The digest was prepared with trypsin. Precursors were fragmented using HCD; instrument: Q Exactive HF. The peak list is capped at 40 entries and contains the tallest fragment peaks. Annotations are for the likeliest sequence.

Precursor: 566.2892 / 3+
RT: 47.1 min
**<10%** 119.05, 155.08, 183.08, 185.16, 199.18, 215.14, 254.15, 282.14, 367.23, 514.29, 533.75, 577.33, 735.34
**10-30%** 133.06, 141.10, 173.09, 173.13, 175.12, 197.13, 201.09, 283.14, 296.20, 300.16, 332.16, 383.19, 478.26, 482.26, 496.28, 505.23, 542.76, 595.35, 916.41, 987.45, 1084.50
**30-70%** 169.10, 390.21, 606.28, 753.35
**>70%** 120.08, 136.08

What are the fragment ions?
* 175.12 = y(1)
* 390.21 = y(3)
* 505.23 = y(4)
* 606.28 = y(5)
* 753.35 = y(6)
* 916.41 = y(7)
* 987.45 = y(8)
* 1084.50 = y(9)
* 542.76 = y(9)^2+
* 201.09 = b(2)
* 300.16 = b(3)
* 514.29 = b(5)
* 735.34 = y(6)-H2O
* 533.75 = y(9)-H2O^2+
* 183.08 = b(2)-H2O
* 282.14 = b(3)-H2O
* 496.28 = b(5)-H2O
* 595.35 = b(6)-H2O
* 173.09 = a(2)
* 141.10 = PA-CO internal
* 169.10 = PA internal
* 197.13 = VP internal
* 215.14 = IT internal
* 332.16 = PAY internal
* 120.08 = Imm-F
* 136.08 = Imm-Y

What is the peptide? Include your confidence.
EAVITVPAYFTDSQR (almost certain)